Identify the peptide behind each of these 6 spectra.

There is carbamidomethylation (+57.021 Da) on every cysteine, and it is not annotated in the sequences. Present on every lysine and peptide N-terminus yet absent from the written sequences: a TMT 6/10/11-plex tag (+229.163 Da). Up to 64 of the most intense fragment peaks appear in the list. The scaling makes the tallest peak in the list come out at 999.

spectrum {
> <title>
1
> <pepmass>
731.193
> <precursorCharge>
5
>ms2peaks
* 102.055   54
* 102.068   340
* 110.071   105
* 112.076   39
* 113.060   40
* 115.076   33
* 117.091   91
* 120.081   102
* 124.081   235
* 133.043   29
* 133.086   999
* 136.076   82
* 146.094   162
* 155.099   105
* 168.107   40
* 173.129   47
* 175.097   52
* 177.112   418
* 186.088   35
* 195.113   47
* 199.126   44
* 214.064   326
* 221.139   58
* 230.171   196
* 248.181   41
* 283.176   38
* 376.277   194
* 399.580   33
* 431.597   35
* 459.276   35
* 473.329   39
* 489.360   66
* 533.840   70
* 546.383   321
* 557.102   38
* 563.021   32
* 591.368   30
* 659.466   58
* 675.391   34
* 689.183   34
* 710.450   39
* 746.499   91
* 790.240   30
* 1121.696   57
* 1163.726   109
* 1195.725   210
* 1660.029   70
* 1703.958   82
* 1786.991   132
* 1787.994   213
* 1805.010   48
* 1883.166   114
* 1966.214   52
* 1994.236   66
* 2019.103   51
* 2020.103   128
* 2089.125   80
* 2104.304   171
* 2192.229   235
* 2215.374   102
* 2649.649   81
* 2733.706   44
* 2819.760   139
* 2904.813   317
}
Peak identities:
* 102.055 = immonium E
* 110.071 = immonium H
* 120.081 = immonium F
* 133.043 = immonium C(cam)
* 136.076 = immonium Y
* 230.171 = intact tag
* 376.277 = y1
* 431.597 = b8 3+
* 473.329 = a3
* 489.360 = y2
* 533.840 = b6 2+
* 546.383 = y3
* 659.466 = y4
* 746.499 = y5
* 1195.725 = b7
* 1703.958 = b11
* 1786.991 = b12-H2O
* 1787.994 = b12-H2O isotope
* 1805.010 = b12
* 2019.103 = b14
Ranking:
- TGLKAHEPTYFTVDCAEAGQGDVSIGIK | good

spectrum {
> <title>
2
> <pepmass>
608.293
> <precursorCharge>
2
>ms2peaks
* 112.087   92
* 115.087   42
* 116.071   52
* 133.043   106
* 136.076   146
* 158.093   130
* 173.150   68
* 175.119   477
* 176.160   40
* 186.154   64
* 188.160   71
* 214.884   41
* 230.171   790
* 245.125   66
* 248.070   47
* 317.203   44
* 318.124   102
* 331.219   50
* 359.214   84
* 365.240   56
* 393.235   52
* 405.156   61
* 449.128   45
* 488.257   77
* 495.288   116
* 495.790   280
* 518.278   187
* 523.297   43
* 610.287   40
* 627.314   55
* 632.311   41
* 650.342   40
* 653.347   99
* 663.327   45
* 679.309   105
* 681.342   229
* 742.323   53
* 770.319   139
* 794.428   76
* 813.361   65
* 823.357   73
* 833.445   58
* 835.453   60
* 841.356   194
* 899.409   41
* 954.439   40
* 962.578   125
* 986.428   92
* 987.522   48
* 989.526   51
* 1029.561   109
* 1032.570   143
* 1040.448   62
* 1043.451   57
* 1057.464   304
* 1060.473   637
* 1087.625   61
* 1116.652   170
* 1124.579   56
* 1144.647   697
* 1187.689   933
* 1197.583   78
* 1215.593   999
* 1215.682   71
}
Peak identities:
* 112.087 = immonium R-NH3
* 133.043 = immonium C(cam)
* 136.076 = immonium Y
* 158.093 = y1-NH3
* 175.119 = y1
* 230.171 = intact tag
* 245.125 = y2-NH3
* 365.240 = a1
* 393.235 = b1
* 610.287 = b3
* 663.327 = y6
* 742.323 = a4
* 770.319 = b4
* 813.361 = a5
* 823.357 = y7
* 841.356 = b5
* 954.439 = b6
Ranking:
- YCGCAISR | firm

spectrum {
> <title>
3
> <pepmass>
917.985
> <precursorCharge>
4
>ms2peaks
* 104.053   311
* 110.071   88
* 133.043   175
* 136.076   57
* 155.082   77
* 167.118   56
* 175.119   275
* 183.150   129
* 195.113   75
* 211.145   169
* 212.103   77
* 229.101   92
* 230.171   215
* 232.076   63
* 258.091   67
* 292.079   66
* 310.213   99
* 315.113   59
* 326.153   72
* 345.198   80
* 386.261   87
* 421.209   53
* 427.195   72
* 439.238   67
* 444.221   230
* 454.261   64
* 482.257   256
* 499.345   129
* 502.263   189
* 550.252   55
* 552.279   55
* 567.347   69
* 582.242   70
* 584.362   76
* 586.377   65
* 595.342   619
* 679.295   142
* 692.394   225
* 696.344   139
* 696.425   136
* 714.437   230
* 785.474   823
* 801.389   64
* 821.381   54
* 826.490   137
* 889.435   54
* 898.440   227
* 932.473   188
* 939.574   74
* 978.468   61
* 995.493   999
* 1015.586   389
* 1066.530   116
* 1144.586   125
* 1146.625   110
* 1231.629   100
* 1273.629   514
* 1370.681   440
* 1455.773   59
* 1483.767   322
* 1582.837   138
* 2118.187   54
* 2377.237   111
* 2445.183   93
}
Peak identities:
* 104.053 = immonium M
* 133.043 = immonium C(cam)
* 155.082 = internal-PG
* 167.118 = internal-PP-CO
* 175.119 = y1
* 195.113 = internal-PP
* 212.103 = internal-PN
* 230.171 = intact tag
* 232.076 = internal-CA
* 292.079 = internal-MC
* 386.261 = b2
* 427.195 = y4-NH3
* 444.221 = y4
* 499.345 = b3
* 552.279 = internal-PPNGSV
* 584.362 = internal-PEK
* 586.377 = b4
* 696.425 = b5-H2O
* 714.437 = b5
* 785.474 = b6
* 801.389 = y8
* 826.490 = internal-PEKIE
* 898.440 = y9
* 939.574 = internal-PEKIEI
* 978.468 = y10-NH3
* 995.493 = y10
* 1015.586 = b8
* 1066.530 = y11
* 1146.625 = b9
* 2118.187 = y18
* 2377.237 = b18
Ranking:
- GVLSQAMVMCASSPEKIEILAPPNGSVPGDR | firm

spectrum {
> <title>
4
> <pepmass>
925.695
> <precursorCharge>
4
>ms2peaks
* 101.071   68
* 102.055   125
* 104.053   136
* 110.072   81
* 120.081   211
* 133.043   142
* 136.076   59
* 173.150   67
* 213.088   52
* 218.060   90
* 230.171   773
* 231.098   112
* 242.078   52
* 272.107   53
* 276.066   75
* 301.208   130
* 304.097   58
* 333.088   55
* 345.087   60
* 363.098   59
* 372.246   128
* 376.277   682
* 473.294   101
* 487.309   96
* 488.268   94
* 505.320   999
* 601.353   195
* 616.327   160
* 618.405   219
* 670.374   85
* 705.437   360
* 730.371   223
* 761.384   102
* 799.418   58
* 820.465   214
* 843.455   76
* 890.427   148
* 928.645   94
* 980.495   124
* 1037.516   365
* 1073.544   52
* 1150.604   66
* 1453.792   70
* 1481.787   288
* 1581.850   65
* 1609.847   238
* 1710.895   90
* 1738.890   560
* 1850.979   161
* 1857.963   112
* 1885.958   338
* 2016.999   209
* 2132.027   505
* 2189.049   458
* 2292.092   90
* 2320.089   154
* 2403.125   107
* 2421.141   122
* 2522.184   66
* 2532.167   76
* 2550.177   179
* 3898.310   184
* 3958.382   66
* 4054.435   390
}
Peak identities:
* 101.071 = immonium Q
* 102.055 = immonium E
* 104.053 = immonium M
* 120.081 = immonium F
* 133.043 = immonium C(cam)
* 213.088 = internal-TE-H2O
* 218.060 = internal-GC
* 230.171 = intact tag
* 231.098 = internal-TE
* 276.066 = internal-CD
* 301.208 = b1
* 304.097 = internal-MDG
* 333.088 = internal-GCD
* 345.087 = internal-CDS-H2O
* 363.098 = internal-CDS
* 372.246 = b2
* 376.277 = y1
* 473.294 = b3
* 487.309 = y2-H2O
* 505.320 = y2
* 601.353 = b4
* 618.405 = y3
* 705.437 = y4
* 761.384 = b5
* 820.465 = y5
* 890.427 = b6
* 980.495 = y6
* 1037.516 = y7
* 1150.604 = y8
* 1453.792 = a9
* 1481.787 = b9
* 1581.850 = a10
* 1609.847 = b10
* 1710.895 = a11
* 1738.890 = b11
* 1857.963 = a12
* 1885.958 = b12
* 2016.999 = b13
* 2132.027 = b14
* 2189.049 = b15
* 2292.092 = a16
* 2320.089 = b16
* 2403.125 = b17-H2O
* 2421.141 = b17
* 2522.184 = a18
* 2532.167 = b18-H2O
* 2550.177 = b18
Ranking:
- AATQCEFSKQEFMDGMTELGCDSIEK | firm

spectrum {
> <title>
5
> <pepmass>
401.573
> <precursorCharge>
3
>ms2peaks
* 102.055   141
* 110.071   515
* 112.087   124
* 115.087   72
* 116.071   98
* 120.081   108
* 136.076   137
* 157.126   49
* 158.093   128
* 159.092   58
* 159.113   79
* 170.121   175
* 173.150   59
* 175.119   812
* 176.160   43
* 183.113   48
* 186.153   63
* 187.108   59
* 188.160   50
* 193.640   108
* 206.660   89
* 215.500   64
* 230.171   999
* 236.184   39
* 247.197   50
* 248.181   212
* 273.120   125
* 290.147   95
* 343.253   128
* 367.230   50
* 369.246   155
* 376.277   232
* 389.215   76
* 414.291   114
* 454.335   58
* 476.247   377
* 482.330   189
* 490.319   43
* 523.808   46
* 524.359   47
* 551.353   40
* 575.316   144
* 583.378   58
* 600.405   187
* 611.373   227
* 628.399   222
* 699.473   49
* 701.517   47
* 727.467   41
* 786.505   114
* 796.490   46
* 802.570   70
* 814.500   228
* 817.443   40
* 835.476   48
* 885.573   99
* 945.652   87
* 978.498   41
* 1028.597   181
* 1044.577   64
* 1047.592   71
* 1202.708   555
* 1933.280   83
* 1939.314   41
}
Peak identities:
* 102.055 = immonium E
* 112.087 = immonium R-NH3
* 158.093 = y1-NH3
* 175.119 = y1
* 193.640 = b1 2+
* 230.171 = intact tag
* 273.120 = y2-NH3
* 290.147 = y2
* 389.215 = y3
* 476.247 = y4
* 482.330 = b2-NH3
* 575.316 = y5
* 600.405 = a3
* 611.373 = b3-NH3
* 628.399 = b3
* 699.473 = a4
* 727.467 = b4
* 786.505 = a5
* 796.490 = b5-H2O
* 814.500 = b5
* 817.443 = y7
* 1028.597 = b7
* 1202.708 = p
Ranking:
- RLEVSVDR | firm

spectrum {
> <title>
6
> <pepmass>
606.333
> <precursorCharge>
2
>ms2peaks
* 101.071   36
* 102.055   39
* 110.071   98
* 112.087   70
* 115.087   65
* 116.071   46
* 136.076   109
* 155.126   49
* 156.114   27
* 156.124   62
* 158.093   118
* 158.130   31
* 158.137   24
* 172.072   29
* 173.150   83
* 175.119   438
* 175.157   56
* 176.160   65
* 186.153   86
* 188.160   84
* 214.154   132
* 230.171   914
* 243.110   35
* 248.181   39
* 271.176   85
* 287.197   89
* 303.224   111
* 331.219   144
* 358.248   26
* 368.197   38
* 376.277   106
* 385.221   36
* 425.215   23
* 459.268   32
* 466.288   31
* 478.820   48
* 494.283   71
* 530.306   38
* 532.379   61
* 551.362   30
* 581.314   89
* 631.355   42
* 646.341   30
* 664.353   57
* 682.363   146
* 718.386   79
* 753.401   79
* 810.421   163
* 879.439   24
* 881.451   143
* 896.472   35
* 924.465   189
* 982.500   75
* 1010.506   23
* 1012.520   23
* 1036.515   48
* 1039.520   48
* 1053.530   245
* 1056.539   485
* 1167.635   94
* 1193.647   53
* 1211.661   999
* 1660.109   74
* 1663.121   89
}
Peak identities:
* 112.087 = immonium R-NH3
* 136.076 = immonium Y
* 158.093 = y1-NH3
* 175.119 = y1
* 230.171 = intact tag
* 243.110 = internal-AGN
* 271.176 = y2-NH3
* 303.224 = a1
* 331.219 = b1
* 385.221 = y3-NH3
* 459.268 = y4
* 466.288 = a2
* 494.283 = b2
* 530.306 = y5
* 581.314 = b3
* 631.355 = y6
* 664.353 = b4-H2O
* 682.363 = b4
* 718.386 = y7
* 753.401 = b5
* 810.421 = b6
* 881.451 = y8
* 896.472 = a7
* 924.465 = b7
* 1211.661 = p
Ranking:
- TYSTAGNLR | firm

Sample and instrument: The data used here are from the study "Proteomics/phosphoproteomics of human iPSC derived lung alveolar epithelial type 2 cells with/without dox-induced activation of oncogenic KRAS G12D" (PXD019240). Source organism: Homo sapiens. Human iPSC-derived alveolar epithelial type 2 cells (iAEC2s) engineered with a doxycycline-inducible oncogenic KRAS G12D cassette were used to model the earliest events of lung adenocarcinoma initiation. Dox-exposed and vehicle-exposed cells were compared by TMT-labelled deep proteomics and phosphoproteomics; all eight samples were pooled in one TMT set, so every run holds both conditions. Digestion was done with trypsin. The mass spectrometer used for acquisition was Q Exactive HF-X. Fragment peaks have been charge-reduced to 1+ wherever their charge could be determined.